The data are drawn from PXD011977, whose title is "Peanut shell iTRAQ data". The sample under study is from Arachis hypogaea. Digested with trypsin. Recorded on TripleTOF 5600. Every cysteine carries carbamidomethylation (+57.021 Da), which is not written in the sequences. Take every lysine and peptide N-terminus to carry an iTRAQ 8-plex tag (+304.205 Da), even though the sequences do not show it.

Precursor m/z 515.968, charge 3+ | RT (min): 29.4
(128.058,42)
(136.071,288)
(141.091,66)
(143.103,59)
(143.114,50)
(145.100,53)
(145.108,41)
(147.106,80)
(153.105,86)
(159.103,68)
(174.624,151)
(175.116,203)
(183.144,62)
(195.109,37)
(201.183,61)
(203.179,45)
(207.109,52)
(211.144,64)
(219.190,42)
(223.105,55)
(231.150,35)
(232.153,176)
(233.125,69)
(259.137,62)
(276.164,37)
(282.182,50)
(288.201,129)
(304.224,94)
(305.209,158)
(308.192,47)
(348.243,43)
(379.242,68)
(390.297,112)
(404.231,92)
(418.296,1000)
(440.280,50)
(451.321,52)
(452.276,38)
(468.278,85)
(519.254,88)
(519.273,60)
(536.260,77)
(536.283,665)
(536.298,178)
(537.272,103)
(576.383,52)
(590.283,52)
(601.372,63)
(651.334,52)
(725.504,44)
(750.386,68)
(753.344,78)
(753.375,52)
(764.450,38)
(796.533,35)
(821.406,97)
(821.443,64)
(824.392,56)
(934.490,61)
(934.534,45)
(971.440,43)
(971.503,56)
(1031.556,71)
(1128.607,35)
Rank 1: LPPLAVDPYTR (very strong, 99%)
Modified residues: only the fixed ones
Calculated mass: 1544.8869 Da
Backbone bonds with an ion: 8 of 10
Neutral mass: 1544.882 Da
Fragment matches:
175.116,y1+
276.164,y2+
536.283,y4+
750.386,y6+
821.406,y7+
934.490,y8+
1031.556,y9+
1128.607,y10+
418.296,b1+
796.533,b5+
259.137,y2-NH3+
519.254,y4-NH3+
390.297,a1+
211.144,int(PL)
282.182,int(PLA)